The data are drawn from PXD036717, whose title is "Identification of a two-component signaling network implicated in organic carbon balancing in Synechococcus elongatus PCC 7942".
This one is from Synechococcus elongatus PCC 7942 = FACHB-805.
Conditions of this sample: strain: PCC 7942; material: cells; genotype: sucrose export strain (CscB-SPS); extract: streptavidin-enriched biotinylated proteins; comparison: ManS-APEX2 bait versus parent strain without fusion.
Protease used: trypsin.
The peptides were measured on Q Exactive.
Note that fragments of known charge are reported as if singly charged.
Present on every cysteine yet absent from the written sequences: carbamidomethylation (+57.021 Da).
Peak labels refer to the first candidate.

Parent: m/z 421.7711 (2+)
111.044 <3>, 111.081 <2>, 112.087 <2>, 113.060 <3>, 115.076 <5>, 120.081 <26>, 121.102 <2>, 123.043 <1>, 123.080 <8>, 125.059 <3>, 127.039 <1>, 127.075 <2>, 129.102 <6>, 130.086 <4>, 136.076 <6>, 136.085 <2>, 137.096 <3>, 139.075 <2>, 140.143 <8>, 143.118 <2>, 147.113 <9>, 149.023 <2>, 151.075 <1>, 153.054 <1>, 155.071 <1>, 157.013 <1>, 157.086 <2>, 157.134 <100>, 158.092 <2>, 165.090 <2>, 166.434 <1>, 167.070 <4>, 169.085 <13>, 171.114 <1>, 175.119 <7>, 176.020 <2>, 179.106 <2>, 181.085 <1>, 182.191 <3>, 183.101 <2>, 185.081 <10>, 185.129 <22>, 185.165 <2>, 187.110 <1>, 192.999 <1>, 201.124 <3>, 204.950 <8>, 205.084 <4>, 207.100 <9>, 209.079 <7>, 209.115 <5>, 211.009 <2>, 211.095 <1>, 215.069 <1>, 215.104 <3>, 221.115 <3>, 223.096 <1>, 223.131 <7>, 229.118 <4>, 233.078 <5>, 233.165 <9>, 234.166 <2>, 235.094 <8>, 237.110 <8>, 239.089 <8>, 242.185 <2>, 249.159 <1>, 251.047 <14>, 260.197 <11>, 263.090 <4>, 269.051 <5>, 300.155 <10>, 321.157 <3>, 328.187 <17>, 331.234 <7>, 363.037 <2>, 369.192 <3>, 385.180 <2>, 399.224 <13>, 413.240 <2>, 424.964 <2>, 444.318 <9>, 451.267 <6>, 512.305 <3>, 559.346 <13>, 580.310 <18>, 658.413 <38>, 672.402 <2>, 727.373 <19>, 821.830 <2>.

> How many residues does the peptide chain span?
8 residues in total.

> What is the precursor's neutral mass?
Mass (neutral) 841.528 Da, computed as (m/z − 1.00728) × 2.

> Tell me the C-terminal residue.
Lysine, i.e. K.

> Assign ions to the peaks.
y1 +K = 147.113 | y2 +L = 260.197 | y3 +A = 331.234 | y4 +L = 444.318 | y5 +D = 559.346 | y6 +V = 658.413 | b2 +AI = 185.129 | b4 +VD = 399.224 | b5 +L = 512.305 | y1-H2O = 129.102 | y1-NH3 = 130.086 | y2-H2O = 242.185 | a2 = 157.134 | int DLA = 300.155 | int IVD = 328.187 | int DLAL = 413.240

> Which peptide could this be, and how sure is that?
1. AIVDLALK - confident, 99%

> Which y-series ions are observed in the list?
y1, y2, y3, y4, y5 and y6.

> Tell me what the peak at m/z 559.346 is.
The ion y5 accounts for m/z 559.346: the last 5 residues (DLALK), charge 1+.

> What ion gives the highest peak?
The ion observed at m/z 157.134 is a2. It represents the first 2 residues (AI), charge 1+, minus CO.

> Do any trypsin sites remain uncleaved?
No, none.